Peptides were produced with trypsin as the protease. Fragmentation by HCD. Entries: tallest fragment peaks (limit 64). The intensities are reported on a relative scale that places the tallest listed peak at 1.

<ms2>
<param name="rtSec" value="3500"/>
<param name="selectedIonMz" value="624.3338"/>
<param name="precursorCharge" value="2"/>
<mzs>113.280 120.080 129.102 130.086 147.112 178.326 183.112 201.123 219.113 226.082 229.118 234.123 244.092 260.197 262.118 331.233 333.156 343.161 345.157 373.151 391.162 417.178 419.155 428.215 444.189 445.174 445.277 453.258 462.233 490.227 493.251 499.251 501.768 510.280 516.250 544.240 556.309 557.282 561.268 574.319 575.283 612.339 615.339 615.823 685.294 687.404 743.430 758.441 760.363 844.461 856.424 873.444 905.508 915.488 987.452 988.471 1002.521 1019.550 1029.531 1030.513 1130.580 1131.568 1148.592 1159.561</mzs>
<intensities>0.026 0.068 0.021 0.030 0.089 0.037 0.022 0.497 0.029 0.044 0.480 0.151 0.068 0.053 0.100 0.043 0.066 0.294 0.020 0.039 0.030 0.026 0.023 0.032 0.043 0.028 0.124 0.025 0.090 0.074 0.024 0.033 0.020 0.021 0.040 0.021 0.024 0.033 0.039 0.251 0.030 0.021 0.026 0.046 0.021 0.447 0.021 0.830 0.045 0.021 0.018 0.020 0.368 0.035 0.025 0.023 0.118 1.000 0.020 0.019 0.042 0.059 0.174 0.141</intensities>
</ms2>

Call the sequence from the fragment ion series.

The precursor appears at m/z 624.3338 with charge 2+; its neutral mass is 1246.653 Da.

y series, read from the C-terminus, starting from water plus a proton (19.018):
y1 147.112: +128.094 = K
y2 260.197: +113.085 = L/I
y3 331.233: +71.036 = A
y4 445.277: +114.044 = N
y5 574.319: +129.042 = E
y6 687.404: +113.085 = L/I
y7 758.441: +71.037 = A
y8 905.508: +147.067 = F
y9 1019.550: +114.042 = N
y10 1148.592: +129.042 = E
What is left from the last y ion to MH+: 99.07 = V

b series, read from the N-terminus, beginning at a proton (1.007):
b2 229.118: +228.111 = a gap consistent with D + L/I, or E + V, or M + P
b3 343.161: +114.043 = N
b4 490.227: +147.066 = F
b5 561.268: +71.041 = A
b? 988.471: +427.203 = a gap, left open
Last b ion to MH+ minus water: 241.18 = a gap consistent with K + L/I

The assignment is VENFALENAIK, and calculation gives its mass as 1246.656 Da. The mass differences alone cannot distinguish L from I.

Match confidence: very high
Fragment ions: 120.080 is imm(F), 129.102 is y1-H2O, 130.086 is y1-NH3, 147.112 is y1, 201.123 is a2, 219.113 is int. FA, 226.082 is int. EN-H2O, 229.118 is b2, 234.123 is int. NF-CO, 244.092 is int. EN, 260.197 is y2, 262.118 is int. NF, 331.233 is y3, 333.156 is int. NFA, 343.161 is b3, 373.151 is int. ENF-H2O, 391.162 is int. ENF, 428.215 is int. ALEN, 445.277 is y4, 453.258 is y8^2, 462.233 is a4, 490.227 is b4, 501.768 is y9-NH3^2, 510.280 is y9^2, 544.240 is b5-NH3, 556.309 is y5-H2O, 561.268 is b5, 574.319 is y5, 615.823 is precursor-NH3^2, 687.404 is y6, 758.441 is y7, 905.508 is y8, 988.471 is b9, 1002.521 is y9-NH3, 1019.550 is y9, 1130.580 is y10-H2O, 1131.568 is y10-NH3, 1148.592 is y10